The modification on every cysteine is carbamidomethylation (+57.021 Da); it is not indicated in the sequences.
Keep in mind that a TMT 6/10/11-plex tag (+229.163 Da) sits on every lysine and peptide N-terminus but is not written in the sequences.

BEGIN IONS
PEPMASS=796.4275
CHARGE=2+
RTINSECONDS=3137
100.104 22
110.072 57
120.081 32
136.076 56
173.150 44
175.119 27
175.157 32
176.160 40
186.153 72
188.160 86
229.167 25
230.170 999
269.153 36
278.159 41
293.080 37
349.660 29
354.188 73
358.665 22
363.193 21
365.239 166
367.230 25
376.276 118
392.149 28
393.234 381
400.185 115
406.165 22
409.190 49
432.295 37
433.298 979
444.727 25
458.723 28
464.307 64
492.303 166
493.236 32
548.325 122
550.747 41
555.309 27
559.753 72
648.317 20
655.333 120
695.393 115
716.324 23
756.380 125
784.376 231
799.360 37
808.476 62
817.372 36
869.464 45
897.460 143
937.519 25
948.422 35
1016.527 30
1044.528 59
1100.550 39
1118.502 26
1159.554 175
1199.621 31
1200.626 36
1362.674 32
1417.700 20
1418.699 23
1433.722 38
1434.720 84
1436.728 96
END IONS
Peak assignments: 376.276 [y1] | 433.298 [y2] | 548.325 [y3] | 695.393 [y4] | 808.476 [y5] | 937.519 [y6] | 1100.550 [y7] | 1199.621 [y8] | 393.234 [b1] | 492.303 [b2] | 655.333 [b3] | 784.376 [b4] | 897.460 [b5] | 1044.528 [b6] | 1159.554 [b7] | 365.239 [a1] | 464.307 [a2] | 756.380 [a4] | 869.464 [a5] | 1016.527 [a6] | 293.080 [int M(+31.99)E] | 392.149 [int VM(+31.99)E] | 406.165 [int M(+31.99)EL] | 120.081 [F immonium] | 136.076 [Y immonium] | 230.170 [cleaved tag] | 1200.626 [y8 iso1]
Peptide call: YVM(+31.99)ELFDGK [strong, 90%]
Mods: dioxidation on M3
Elemental formula: C67[13C]8H116N12[15N]2O21S
Matched intensity: 74%
Bond coverage: 8 of 8
Source protein: Myomesin-1 (Myom1, Q62234)
Organism: Mus musculus
Residues the ladder does not order: none

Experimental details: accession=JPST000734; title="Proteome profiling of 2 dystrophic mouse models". Sample from Mus musculus. Sample conditions: strain: C57BL/6 background; material: tibialis anterior muscle; health: mixed: healthy and Duchenne muscular dystrophy models; time: 16 weeks of age; multiplexed genotypes: wild type, mdx, mdx52 (3 mice each); fraction: IEF fraction 45. The protein sample was treated with trypsin for digestion. The instrument was Q Exactive, and the fragmentation method was HCD.